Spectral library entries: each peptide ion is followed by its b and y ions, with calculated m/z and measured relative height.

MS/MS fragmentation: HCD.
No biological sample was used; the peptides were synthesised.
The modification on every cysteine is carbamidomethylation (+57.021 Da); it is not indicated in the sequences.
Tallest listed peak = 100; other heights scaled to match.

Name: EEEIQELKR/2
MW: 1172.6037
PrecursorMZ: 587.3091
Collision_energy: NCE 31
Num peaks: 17
175.12 25 y1
259.09 24 b2
303.21 14 y2
337.20 7 y5^2
388.14 28 b3
393.75 16 y6^2
416.30 22 y3
458.27 21 y7^2
501.22 4 b4
522.79 12 y8^2
545.34 47 y4
629.28 1 b5
673.40 100 y5
758.32 3 b6
786.48 46 y6
915.53 51 y7
1044.57 3 y8

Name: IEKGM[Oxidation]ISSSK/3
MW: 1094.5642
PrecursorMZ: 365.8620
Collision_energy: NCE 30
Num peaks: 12
147.11 39 y1
234.14 41 y2
243.13 6 b2
321.18 47 y3
408.21 100 y4
427.23 54 y8^2
491.75 55 y9^2
521.29 39 y5
575.29 16 b5
668.33 12 y6
688.37 6 b6
725.35 88 y7

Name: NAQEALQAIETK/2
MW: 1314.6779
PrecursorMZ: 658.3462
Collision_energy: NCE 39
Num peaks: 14
147.11 37 y1
186.09 55 b2
248.16 100 y2
314.15 60 b3
377.20 54 y3
490.29 53 y4
514.23 6 b5
561.32 70 y5
689.38 40 y6
802.47 32 y7
826.41 2 b8
873.50 37 y8
1002.55 28 y9
1130.61 7 y10

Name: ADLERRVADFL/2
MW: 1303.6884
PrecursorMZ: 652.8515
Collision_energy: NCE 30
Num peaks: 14
132.10 2 y1
187.07 4 b2
279.17 6 y2
300.16 1 b3
371.20 4 b6^2
420.74 12 b7^2
438.76 23 y7^2
456.26 3 b8^2
503.28 6 y8^2
513.77 100 b9^2
559.82 83 y9^2
587.30 5 b10^2
617.33 2 y10^2
720.40 2 y6

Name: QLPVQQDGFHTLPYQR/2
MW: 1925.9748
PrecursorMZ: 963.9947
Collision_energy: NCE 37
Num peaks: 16
175.12 25 y1
242.15 11 b2
303.18 6 y2
339.20 9 b3
466.24 3 y3
563.29 100 y4
676.38 27 y5
777.43 32 y6
843.42 5 y14^2
914.48 31 y7
1061.55 7 y8
1118.57 46 y9
1233.60 20 y10
1361.66 16 y11
1489.72 10 y12
1685.84 14 y14

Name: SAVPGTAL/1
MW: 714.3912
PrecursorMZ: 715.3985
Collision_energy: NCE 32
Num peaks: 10
159.08 3 b2
203.14 2 y2
258.14 3 b3
304.19 4 y3
355.20 1 b4
361.21 2 y4
458.26 100 y5
513.27 1 b6
557.33 4 y6
584.30 2 b7

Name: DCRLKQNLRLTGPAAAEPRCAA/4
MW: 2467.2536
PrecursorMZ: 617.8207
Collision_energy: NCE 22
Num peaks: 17
287.64 20 y5^2
387.68 8 y7^2
423.20 8 y8^2
541.96 28 b14^3
565.64 60 b15^3
574.28 100 y5
589.32 56 b16^3
632.34 80 b17^3
703.32 20 y6
728.40 12 b12^2
774.36 20 y7
793.74 8 b21^3
812.44 24 b14^2
845.39 4 y8
847.96 36 b15^2
883.48 20 b16^2
948.00 8 b17^2

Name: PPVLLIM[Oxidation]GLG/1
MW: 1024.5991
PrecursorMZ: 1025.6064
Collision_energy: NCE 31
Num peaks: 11
195.11 3 b2
294.18 34 b3
393.18 4 y4
407.27 69 b4
506.26 3 y5
520.35 100 b5
633.43 64 b6
732.43 3 y7
780.47 15 b7
837.49 10 b8
950.57 12 b9

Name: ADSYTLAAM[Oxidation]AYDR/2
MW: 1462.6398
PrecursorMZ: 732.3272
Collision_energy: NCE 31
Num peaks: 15
175.12 34 y1
187.07 21 b2
274.10 28 b3
290.15 8 y2
453.21 13 y3
524.25 23 y4
538.21 8 b5
651.30 7 b6
671.28 21 y5
722.34 4 b7
742.32 65 y6
813.36 100 y7
926.44 54 y8
1027.49 57 y9
1190.55 5 y10

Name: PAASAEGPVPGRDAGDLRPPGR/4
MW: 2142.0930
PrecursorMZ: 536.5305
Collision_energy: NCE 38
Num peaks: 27
169.10 17 b2
175.12 6 y1
213.63 2 y4^2
240.13 8 b3
291.68 2 y5^2
327.17 2 b4
329.19 1 y3
348.22 100 y6^2
426.25 17 y4
455.24 2 y13^3
469.76 11 y9^2
520.62 2 y15^3
527.28 2 y10^2
539.63 10 y16^3
582.64 2 y17^3
584.27 1 b7
606.32 5 y18^3
635.33 13 y19^3
659.01 16 y20^3
681.32 2 b8
682.36 3 y13^2
682.69 14 y21^3
695.43 1 y6
731.90 1 y14^2
780.42 2 y15^2
808.93 4 y16^2
873.46 2 y17^2